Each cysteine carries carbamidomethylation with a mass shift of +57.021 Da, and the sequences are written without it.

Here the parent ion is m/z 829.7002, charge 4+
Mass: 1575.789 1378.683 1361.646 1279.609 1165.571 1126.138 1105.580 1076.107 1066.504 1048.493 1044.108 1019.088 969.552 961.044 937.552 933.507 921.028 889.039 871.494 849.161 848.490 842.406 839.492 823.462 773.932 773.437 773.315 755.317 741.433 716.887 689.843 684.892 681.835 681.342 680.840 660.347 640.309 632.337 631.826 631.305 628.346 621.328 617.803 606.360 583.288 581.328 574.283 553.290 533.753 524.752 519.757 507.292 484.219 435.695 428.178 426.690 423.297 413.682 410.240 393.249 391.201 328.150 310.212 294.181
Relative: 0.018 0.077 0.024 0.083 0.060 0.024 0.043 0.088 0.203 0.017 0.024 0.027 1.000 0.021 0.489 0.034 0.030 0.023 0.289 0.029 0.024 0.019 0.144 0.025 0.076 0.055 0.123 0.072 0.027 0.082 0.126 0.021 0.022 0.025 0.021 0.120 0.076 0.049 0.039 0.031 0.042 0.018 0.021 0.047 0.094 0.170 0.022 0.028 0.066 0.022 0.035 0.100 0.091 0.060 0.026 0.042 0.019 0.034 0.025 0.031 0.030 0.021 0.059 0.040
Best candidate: DSDKPETPPVVNVPVPVLIGPISGM(+15.99)SRPFVR (high, 99%)
Modified residues: oxidation on M25
Calculated monoisotopic mass: 3314.7697 Da
Intensity explained: 91%
Source protein: Protein MON2 homolog (MON2, Q7Z3U7)
Precursor neutral mass: 3314.772 Da
Explained peaks: 294.181 (int(PPV)), 310.212 (int(PVL)), 328.150 (int(PET)), 393.249 (int(PPVV)), 410.240 (int(PVVN)), 423.297 (int(PVLI)), 426.690 (b8-H2O++), 428.178 (b4-H2O), 435.695 (b8++), 484.219 (b9++), 507.292 (int(PPVVN)), 524.752 (b10-H2O++), 533.753 (b10++), 574.283 (b11-H2O++), 581.328 (y16+++), 583.288 (b11++), 606.360 (int(PPVVNV)), 621.328 (int(PETPPV)), 628.346 (y12-CH4SO++), 631.305 (b12-H2O++), 631.826 (y11++), 632.337 (y11++ 13C), 640.309 (b12++), 660.347 (y12++), 680.840 (b13-H2O++), 681.342 (b13-NH3++), 681.835 (b13-NH3++ 13C), 684.892 (y13-CH4SO++), 689.843 (b13++), 716.887 (y13++), 741.433 (y14-CH4SO++), 755.317 (b7-H2O), 773.315 (b7), 773.437 (y14++), 773.932 (y14++ 13C), 839.492 (y16-CH4SO++), 848.490 (y24+++), 871.494 (y16++), 921.028 (y17++), 933.507 (b27+++), 937.552 (y18-CH4SO++), 961.044 (y18-NH3++), 969.552 (y18++), 1019.088 (y19++), 1048.493 (b10-H2O), 1066.504 (b10), 1165.571 (b11), 1279.609 (b12), 1361.646 (b13-NH3), 1378.683 (b13)

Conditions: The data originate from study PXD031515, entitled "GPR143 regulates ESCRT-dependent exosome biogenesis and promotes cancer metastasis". This sample is of Homo sapiens origin. Spectra were acquired on Q Exactive.